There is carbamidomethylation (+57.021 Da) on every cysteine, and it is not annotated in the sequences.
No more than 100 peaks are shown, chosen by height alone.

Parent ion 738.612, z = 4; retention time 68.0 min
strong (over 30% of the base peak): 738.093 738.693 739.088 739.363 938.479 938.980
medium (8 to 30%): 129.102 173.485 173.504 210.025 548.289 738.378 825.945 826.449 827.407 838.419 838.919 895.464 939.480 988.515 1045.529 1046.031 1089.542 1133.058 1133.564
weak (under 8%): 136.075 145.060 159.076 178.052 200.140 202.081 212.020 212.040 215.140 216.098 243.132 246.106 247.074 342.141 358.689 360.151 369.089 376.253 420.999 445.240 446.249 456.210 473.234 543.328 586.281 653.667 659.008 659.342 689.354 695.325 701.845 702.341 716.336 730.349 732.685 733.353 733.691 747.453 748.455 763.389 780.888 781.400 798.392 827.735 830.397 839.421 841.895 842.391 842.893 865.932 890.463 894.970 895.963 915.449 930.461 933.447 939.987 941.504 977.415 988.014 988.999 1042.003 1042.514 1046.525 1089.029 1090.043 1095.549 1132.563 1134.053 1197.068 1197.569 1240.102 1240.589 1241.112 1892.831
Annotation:
129.102 y1-H2O
136.075 Imm-Y
159.076 b2
216.098 SGA internal
246.106 b3
342.141 b4-H2O
360.151 b4
376.253 y3
445.240 a5
456.210 b5-NH3
473.234 b5
659.008 y16³⁺
659.342 y16³⁺ M+1
780.888 y12²⁺
838.419 y13²⁺
838.919 y13²⁺ M+1
839.421 y13²⁺ M+2
894.970 y14²⁺
895.464 y14²⁺ M+1
895.963 y14²⁺ M+2
938.479 y15²⁺
938.980 y15²⁺ M+1
939.480 y15²⁺ M+2
939.987 y15²⁺ M+3
977.415 b11
988.014 y16²⁺
988.515 y16²⁺ M+1
1045.529 y17²⁺
1046.031 y17²⁺ M+1
1046.525 y17²⁺ M+2
1089.029 y18²⁺
1132.563 y19²⁺
1133.058 y19²⁺ M+1
1133.564 y19²⁺ M+2
1240.102 y22²⁺
Call: TGSNISGASSDVSLDEQYKHQLEETKK
Confidence: confident
Other contenders: -
Formula: C123H199N35O49 | Intensity explained: 34% | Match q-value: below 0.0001 | Protein's organism: Mus musculus | Precursor neutral mass: 2950.419 Da | Stretches of unproven order: T1-G2, S6-A8, E16-E24, T25-K27

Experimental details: Derived from Mus musculus. The peptides result from digestion with trypsin. Instrument: Orbitrap Fusion Lumos, HCD.